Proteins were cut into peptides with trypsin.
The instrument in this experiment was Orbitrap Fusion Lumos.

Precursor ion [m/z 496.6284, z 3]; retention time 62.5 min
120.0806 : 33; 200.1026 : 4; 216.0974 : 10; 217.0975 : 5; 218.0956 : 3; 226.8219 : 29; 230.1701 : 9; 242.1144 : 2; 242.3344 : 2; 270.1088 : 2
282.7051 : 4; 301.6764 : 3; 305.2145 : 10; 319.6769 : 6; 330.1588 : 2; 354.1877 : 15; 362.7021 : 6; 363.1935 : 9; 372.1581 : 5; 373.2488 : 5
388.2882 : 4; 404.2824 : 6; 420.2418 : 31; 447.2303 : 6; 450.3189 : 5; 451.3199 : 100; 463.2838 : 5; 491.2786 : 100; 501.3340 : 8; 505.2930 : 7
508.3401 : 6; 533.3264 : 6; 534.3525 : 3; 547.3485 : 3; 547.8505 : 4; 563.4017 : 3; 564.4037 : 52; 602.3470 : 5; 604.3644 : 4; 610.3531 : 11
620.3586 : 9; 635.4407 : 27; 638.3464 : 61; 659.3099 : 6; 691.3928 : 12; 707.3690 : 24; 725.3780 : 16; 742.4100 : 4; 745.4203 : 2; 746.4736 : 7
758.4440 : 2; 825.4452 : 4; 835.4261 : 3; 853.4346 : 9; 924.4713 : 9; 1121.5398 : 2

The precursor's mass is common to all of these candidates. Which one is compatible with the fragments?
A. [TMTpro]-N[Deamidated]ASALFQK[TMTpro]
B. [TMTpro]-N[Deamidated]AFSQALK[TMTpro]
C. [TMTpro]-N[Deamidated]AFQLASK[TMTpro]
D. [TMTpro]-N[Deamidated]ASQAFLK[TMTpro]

The answer is B. The b and y ions that match come to 3 for A, 10 for B, 4 for C and 6 for D.

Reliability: 99%
Identified fragments: imm F at 120.08 | int(QA) at 200.10 | int(SQ) at 216.10 | y(2)(2+) at 282.71 | cleaved tag at 305.21 | b(1) at 420.24 | y(1) at 451.32 | a(2) at 463.28 | b(2) at 491.28 | y(2) at 564.40 | a(3) at 610.35 | y(3) at 635.44 | b(3) at 638.35 | b(4)-H2O at 707.37 | b(4) at 725.38 | y(4)-NH3 at 746.47 | a(5) at 825.45 | b(5)-H2O at 835.43 | b(5) at 853.43 | b(6) at 924.47